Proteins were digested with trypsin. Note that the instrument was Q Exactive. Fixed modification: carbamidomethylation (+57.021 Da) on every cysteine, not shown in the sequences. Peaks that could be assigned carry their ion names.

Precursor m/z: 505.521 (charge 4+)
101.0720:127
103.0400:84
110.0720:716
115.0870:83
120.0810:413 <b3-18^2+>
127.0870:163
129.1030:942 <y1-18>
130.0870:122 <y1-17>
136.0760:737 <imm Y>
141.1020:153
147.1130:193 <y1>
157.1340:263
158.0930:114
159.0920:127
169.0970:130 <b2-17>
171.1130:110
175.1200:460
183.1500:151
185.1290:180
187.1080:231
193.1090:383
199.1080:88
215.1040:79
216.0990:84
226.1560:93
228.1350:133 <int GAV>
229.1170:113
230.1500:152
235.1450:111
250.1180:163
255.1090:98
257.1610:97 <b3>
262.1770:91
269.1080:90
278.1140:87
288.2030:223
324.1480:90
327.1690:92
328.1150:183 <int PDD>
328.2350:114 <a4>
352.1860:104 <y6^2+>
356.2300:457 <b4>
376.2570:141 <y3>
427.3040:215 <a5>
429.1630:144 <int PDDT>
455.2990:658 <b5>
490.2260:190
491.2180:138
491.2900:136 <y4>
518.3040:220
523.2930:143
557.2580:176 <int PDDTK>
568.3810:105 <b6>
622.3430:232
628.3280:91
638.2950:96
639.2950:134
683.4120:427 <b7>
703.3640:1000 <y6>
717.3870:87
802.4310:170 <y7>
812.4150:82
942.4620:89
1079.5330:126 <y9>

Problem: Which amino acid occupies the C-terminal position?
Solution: It is lysine (K).

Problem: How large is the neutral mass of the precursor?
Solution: A neutral mass of 2018.055 Da follows from (m/z − 1.00728) × 4.

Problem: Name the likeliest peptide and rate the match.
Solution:
1. KGAVVIDVGTNYVPDDTKK (0.99)

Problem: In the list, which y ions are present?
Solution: y1, y3, y4, y6, y7 and y9.